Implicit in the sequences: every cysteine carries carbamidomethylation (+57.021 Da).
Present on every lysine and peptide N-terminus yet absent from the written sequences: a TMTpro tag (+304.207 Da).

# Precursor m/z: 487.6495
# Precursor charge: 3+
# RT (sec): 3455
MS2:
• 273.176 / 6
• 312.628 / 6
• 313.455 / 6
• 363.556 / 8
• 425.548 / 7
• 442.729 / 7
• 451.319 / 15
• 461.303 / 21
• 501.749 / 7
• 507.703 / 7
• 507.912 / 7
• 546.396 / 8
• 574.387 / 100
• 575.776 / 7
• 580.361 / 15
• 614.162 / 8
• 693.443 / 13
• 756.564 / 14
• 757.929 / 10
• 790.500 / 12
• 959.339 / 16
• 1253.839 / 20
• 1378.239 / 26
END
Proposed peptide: VGLPPLEK, near certain
PTMs: only the fixed ones; Chemical formula: C56[13C]14H119N11[15N]4O17; Theoretical neutral mass: 1459.9259 Da; Backbone bonds with an ion: 6 of 7; Taxon: Homo sapiens; Observed mass: 1459.927 Da; Residues whose order the peaks leave open: V1-G2
Fragment assignments: y1 (451.319) | b2 (461.303) | a3 (546.396) | b3 (574.387) | y2 (580.361) | y3 (693.443) | y4 (790.500)

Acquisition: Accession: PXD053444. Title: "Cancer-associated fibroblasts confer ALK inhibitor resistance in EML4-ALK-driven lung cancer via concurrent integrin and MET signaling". Taxon: Homo sapiens. Sample conditions: run type: fraction series; extract: whole proteome (no phospho-enrichment); tmt channels: vehicle (DMSO) or ALK inhibitor (AL1), monoculture or coculture with fibroblasts, 4 replicates each; fraction: 21. Peptides were produced with trypsin as the protease. The mass spectrometer used for acquisition was Q Exactive.